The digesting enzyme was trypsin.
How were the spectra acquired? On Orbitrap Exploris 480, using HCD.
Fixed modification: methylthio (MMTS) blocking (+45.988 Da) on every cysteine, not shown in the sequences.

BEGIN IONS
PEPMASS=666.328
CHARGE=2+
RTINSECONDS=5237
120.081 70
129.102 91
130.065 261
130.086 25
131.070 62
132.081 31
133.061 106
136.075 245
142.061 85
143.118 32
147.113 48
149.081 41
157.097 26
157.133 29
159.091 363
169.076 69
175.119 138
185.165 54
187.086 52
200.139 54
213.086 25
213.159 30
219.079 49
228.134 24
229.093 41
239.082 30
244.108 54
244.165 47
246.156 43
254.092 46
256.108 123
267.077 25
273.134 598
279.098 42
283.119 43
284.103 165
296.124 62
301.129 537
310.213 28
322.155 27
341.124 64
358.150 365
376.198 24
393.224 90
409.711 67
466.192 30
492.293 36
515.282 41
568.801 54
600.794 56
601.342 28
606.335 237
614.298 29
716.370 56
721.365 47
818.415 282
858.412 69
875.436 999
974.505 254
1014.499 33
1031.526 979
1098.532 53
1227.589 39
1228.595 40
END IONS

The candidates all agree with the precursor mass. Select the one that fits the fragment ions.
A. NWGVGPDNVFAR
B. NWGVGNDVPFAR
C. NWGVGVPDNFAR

NWGVGPDNVFAR, listed as A. Match counts for b and y ions: 13 for A, 10 for B and 10 for C.

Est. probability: 0.99
Peak assignments:
y8 875.44
y10 1031.53
a2 273.13
b2 301.13
b3 358.15
imm. W 159.09
y7 818.42
y9 974.51
y5 606.34
b2-NH3 284.10
y1 175.12
int. GV-CO 129.10
y3 393.22
imm. F 120.08
y8-NH3 858.41
y7++ 409.71
b3-NH3 341.12
y11-NH3++ 600.79
int. WG 244.11
y6 721.37
y2 246.16
b2-H2O 283.12
y4 492.29
y10-NH3 1014.50
int. GV 157.10
int. PD 213.09
y3-NH3 376.20